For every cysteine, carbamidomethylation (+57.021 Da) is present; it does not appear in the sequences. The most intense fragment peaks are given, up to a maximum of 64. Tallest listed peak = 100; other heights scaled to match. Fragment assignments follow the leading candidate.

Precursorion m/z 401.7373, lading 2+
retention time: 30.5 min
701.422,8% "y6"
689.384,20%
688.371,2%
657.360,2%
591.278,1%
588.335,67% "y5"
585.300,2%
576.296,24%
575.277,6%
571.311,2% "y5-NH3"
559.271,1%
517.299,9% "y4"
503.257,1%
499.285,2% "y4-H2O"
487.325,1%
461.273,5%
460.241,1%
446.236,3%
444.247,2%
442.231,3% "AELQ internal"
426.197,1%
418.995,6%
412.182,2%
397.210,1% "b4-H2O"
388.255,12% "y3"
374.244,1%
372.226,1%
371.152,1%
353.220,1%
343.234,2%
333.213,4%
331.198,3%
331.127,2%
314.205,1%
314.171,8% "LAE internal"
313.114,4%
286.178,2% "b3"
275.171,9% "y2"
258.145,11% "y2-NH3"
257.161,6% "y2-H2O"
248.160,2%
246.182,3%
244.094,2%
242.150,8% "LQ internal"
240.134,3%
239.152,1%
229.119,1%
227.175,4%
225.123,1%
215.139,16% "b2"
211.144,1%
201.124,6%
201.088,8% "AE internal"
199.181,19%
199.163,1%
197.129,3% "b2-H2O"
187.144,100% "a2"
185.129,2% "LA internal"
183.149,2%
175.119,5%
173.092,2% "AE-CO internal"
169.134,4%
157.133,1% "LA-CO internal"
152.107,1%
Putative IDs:
#1 TLAELQK - 0.99
Modified residues: none | Molecular formula: C35H63N9O12 | Mass error: +0.5 ppm | Explained intensity: 64% | Cleavages seen: 5 of 6 | Source protein: Transcription termination factor Rho (rho, O67031) | Residues: 27-33 | Precursor neutral mass: 801.460 Da

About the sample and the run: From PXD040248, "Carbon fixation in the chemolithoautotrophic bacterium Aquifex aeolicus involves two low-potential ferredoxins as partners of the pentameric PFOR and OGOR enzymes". The material is from Aquifex aeolicus. Experimental condition: strain: VF5; material: cells; medium: SME mineral medium with thiosulfate under H2/CO2; time: late exponential phase; extract: total protein extract (5% SDS), S-Trap digestion. Proteolysis was carried out with trypsin. Mass spectrometer: Q Exactive. Fragmentation method: HCD.